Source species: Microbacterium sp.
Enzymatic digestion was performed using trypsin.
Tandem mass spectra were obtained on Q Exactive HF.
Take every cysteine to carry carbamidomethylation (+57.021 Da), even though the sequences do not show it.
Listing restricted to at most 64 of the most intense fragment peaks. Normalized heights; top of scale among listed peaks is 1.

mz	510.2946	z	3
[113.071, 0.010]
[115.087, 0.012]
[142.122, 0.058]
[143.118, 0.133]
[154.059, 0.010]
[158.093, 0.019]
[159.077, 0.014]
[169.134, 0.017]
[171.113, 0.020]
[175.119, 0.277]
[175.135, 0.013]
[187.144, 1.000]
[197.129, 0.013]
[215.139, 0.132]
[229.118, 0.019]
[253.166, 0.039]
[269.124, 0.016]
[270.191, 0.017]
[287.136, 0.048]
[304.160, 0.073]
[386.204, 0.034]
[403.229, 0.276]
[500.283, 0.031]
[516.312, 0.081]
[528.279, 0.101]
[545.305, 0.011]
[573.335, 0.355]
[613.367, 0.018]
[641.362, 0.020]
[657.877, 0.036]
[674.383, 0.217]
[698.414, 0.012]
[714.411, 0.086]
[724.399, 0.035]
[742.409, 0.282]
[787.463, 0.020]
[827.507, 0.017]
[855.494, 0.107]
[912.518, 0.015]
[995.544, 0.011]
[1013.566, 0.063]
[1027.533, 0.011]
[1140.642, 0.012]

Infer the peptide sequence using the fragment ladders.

Precursor (3+) at m/z 510.2946: neutral mass 1527.862 Da.

y series, read from the C-terminus, starting from water plus a proton (19.018):
y1 175.119: +156.101 = R
y2 304.160: +129.041 = E
y3 403.229: +99.069 = V
y4 516.312: +113.083 = L/I
y5 573.335: +57.023 = G
y6 674.383: +101.048 = T
y7 787.463: +113.080 = L/I
From: last y ion; to: whole peptide (MH+); difference: 741.41 = a gap (residues unknown)

b series, read from the N-terminus, starting from a proton (1.007):
b2 215.139: +214.132 = a gap, perhaps L/I + T
b? 613.367: +398.228 = a gap (residues unknown)
b? 742.409: +129.042 = E
b? 855.494: +113.085 = L/I
b? 1013.566: +158.072 = a gap, perhaps A + S, or G + T

That gives [gap 214.132][gap 398.228]ELTGLVER; these steps do not settle the rest. Mass does not tell L from I, so L stands for either.

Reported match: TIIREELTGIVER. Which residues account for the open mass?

- TI: calculated 214.132, observed 214.132
- IRE: calculated 398.228, observed 398.228
Total: 1527.862 Da calculated, 1527.862 Da from the precursor.

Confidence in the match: 0.99
Marked peaks: 143.118 = internal-GI-CO; 158.093 = y1-NH3; 159.077 = internal-TG; 171.113 = internal-GI; 175.119 = y1; 187.144 = a2; 197.129 = b2-H2O; 215.139 = b2; 229.118 = internal-VE; 270.191 = internal-IR; 287.136 = y2-NH3; 304.160 = y2; 386.204 = y3-NH3; 403.229 = y3; 516.312 = y4; 528.279 = internal-IREE; 573.335 = y5; 613.367 = b5; 657.877 = y11^2; 674.383 = y6; 714.411 = y12^2; 724.399 = b6-H2O; 742.409 = b6; 787.463 = y7; 855.494 = b7; 995.544 = b9-H2O; 1013.566 = b9; 1027.533 = y9-H2O